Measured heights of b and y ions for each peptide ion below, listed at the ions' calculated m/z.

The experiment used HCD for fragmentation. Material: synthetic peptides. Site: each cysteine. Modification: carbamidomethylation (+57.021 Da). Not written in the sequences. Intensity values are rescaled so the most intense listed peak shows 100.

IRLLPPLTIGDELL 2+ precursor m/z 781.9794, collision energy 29
132.102 4 y1
245.186 22 y2
270.192 3 b2
374.229 1 y3
383.277 7 b3
402.279 2 b7(2+)
452.803 15 b8(2+)
496.361 100 b4
509.345 4 b9(2+)
537.855 9 b10(2+)
546.277 4 y5
593.413 9 b5
595.369 12 b11(2+)
659.361 7 y6
659.890 24 b12(2+)
716.432 14 b13(2+)
760.409 3 y7
803.550 35 b7
904.598 36 b8
970.546 3 y9
1017.682 26 b9
1067.598 32 y10
1074.703 11 b10
1189.730 17 b11
1318.773 42 b12
1431.857 2 b13

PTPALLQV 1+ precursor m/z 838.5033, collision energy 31
199.108 32 b2
246.145 18 y2
296.160 9 b3
359.229 19 y3
367.198 100 b4
472.313 6 y4
480.282 91 b5
593.366 55 b6
640.403 97 y6
721.424 28 b7
741.451 6 y7

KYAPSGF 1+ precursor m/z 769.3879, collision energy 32
166.086 5 y1
223.108 3 y2
292.166 3 b2
310.140 12 y3
363.203 23 b3
407.193 100 y4
478.230 41 y5
547.287 3 b5
604.309 3 b6

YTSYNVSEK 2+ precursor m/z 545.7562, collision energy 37
147.113 25 y1
265.118 29 b2
276.155 18 y2
363.187 93 y3
462.256 39 y4
576.299 46 y5
739.362 32 y6
826.394 100 y7
927.442 46 y8

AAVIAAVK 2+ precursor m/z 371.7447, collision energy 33
143.081 45 b2
147.113 100 y1
242.150 19 b3
246.181 42 y2
317.218 28 y3
355.234 51 b4
388.255 83 y4
426.271 6 b5
497.308 9 b6
501.340 75 y5
600.408 45 y6
671.445 11 y7

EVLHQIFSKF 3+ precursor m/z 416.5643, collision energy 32
166.086 57 y1
229.118 5 b2
264.644 7 y4(2+)
294.181 89 y2
304.164 5 b5(2+)
381.213 100 y3
453.745 63 y7(2+)
510.287 28 y8(2+)
528.282 91 y4
607.320 7 b5
641.366 13 y5
769.424 20 y6
906.483 5 y7

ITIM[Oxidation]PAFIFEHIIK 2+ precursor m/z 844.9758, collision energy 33
147.113 7 y1
215.139 25 b2
260.197 8 y2
328.223 11 b3
373.281 2 y3
475.258 18 b4
510.340 15 y4
607.850 13 y10(2+)
639.382 8 y5
681.368 13 y11(2+)
786.451 18 y6
899.535 15 y7
1046.603 19 y8
1117.641 9 y9
1214.693 100 y10
1361.729 10 y11
1474.813 2 y12

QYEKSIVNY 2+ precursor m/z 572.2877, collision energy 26
182.081 79 y1
292.129 12 b2
296.124 100 y2
395.193 12 y3
421.172 6 b3
481.751 12 b8(2+)
549.267 6 b4
723.404 12 y6
749.383 12 b6
848.451 38 b7
852.446 32 y7
962.494 12 b8
1015.509 12 y8

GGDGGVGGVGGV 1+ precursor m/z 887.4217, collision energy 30
118.086 8 y1
175.108 7 y2
230.077 17 b3
232.129 69 y3
287.099 21 b4
331.198 21 y4
344.120 42 b5
388.219 14 y5
443.188 61 b6
445.241 100 y6
500.210 21 b7
544.309 25 y7
557.231 52 b8
601.330 10 y8
656.300 77 b9
658.352 10 y9
713.321 24 b10